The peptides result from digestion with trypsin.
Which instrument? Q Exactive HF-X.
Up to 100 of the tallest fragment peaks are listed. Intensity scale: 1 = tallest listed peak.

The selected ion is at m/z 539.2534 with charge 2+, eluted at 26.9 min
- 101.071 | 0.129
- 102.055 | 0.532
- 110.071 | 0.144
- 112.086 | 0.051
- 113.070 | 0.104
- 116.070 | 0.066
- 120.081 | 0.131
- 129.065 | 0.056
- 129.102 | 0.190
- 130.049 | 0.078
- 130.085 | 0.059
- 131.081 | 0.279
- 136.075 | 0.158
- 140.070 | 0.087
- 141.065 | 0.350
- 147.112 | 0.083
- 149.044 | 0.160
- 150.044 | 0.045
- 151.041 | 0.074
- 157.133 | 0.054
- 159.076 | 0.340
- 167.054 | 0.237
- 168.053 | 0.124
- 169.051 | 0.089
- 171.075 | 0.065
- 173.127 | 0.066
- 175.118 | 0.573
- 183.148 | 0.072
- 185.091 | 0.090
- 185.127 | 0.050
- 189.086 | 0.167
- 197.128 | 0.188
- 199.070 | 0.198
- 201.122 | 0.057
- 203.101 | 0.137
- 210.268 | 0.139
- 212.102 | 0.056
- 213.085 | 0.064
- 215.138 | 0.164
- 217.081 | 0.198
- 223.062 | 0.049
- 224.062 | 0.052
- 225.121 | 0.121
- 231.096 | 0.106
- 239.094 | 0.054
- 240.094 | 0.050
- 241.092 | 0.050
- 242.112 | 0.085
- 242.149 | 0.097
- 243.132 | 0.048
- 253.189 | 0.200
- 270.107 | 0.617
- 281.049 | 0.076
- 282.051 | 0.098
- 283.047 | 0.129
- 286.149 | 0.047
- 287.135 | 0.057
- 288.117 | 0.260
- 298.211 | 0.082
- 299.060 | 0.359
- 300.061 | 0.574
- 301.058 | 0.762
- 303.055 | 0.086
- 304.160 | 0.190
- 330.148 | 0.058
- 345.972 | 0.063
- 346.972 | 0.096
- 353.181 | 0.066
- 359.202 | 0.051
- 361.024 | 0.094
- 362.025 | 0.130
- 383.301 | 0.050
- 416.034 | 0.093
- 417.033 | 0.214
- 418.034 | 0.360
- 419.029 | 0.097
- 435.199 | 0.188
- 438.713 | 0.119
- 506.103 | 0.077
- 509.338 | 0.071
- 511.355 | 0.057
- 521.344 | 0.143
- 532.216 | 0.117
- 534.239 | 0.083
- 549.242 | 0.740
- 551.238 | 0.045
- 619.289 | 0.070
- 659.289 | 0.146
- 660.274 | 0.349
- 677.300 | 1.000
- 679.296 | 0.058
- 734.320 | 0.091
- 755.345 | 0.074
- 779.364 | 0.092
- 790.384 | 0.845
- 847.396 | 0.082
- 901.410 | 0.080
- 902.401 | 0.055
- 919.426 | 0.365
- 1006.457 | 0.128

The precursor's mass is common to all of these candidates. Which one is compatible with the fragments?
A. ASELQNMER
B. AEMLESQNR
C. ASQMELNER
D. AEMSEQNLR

A; ASELQNMER. Matched b and y fragment ions: 10 for A, 2 for B, 6 for C and 2 for D.

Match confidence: firm
Ion assignments:
101.07  Imm-Q
102.06  Imm-E
112.09  Imm-R-NH3
131.08  a2
141.07  b2-H2O
159.08  b2
175.12  y1
189.09  int SE-CO
199.07  int SE-H2O
215.14  int EL-CO
217.08  int SE
225.12  int EL-H2O
242.15  int LQ
243.13  int EL
270.11  b3-H2O
286.15  y2-H2O
287.14  y2-NH3
288.12  b3
304.16  y2
330.15  y5-H2O++
435.20  y3
532.22  y4-NH3
549.24  y4
659.29  y5-H2O
660.27  y5-NH3
677.30  y5
790.38  y6
901.41  y7-H2O
902.40  y7-NH3
919.43  y7
1006.46  y8